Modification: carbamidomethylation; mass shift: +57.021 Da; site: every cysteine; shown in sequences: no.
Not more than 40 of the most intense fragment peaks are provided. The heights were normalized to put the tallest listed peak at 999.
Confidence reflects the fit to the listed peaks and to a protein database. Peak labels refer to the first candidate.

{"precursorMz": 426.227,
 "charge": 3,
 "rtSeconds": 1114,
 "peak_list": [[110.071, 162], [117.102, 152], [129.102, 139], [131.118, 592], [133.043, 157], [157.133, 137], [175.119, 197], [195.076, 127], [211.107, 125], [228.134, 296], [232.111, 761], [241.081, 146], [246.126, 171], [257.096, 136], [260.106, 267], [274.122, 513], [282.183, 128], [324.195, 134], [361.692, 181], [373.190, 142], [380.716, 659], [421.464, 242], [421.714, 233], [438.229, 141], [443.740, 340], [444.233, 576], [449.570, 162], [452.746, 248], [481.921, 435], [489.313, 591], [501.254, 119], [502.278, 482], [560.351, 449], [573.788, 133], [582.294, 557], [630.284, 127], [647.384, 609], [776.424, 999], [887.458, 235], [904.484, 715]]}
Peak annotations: y_4 489.313 | y_5 +A 560.351 | y_6 +S 647.384 | y_6^2+ 324.195 | y_7 +E 776.424 | y_8 +Q 904.484 | y_8^2+ 452.746 | y_9^2+ +V 502.278 | y_10^2+ +C 582.294 | b_2 +LC 274.122 | b_3 +V 373.190 | b_5 +QE 630.284 | y_1-H2O 129.102 | y_8-NH3 887.458 | y_8-H2O^2+ 443.740 | y_8-NH3^2+ 444.233 | a_2 246.126 | int. VQ 228.134 | int. CV-CO 232.111 | int. CV 260.106 | immonium C(cam) 133.043
Top hit: LCVQESASVRK
Certainty: 0.99
PTMs: only the fixed ones | Formula: C52H93N17O18S | Backbone bonds with an ion: 7 of 10 | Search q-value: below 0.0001 | Measured neutral mass: 1275.659 Da

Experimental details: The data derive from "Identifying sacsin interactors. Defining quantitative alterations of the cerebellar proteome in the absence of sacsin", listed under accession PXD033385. The study covers Homo sapiens and Mus musculus. Conditions of this sample: strain: C57BL/6; material: cerebellum; genotype: wild type; extract: whole tissue lysate (8 M urea); method: Orbitrap Exploris 480. Digestion enzyme: trypsin. The method of fragmentation was HCD.